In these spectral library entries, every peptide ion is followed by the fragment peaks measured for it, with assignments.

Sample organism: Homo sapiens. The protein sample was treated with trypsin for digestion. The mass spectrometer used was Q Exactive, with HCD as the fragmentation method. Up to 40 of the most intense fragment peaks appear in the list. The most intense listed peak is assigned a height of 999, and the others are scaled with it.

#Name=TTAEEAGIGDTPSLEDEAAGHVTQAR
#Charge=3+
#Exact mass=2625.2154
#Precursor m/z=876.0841
Peak m/z,Relative intensity,Annotation
185.093,837,b2-H2O
201.088,575,internal AE
203.103,205,b2
210.026,197,
246.158,195,y2
256.130,604,b3-H2O
259.094,225,internal EE
274.105,161,internal GDT
274.140,168,b3
280.166,157,
302.136,206,internal TAE
312.118,191,internal AEE-H2O
330.130,504,internal AEE
367.162,160,
374.217,185,y3
385.172,220,b4-H2O
403.184,313,b4
427.220,186,internal PSLE
475.265,786,y4
514.221,170,b5-H2O
542.247,256,internal PSLED
574.332,463,y5
624.264,162,
642.274,285,b7-H2O
711.391,462,y6
768.413,999,y7
790.891,820,y15++
839.452,791,y8
841.417,313,y16++
910.491,735,y9
927.439,365,y18++
1012.492,245,y20++
1039.532,630,y10
1154.561,759,y11
1283.599,812,y12
1285.593,269,
1396.685,296,y13
1483.730,260,y14
1484.708,249,
1580.764,886,y15
$$$$
Match confidence: near certain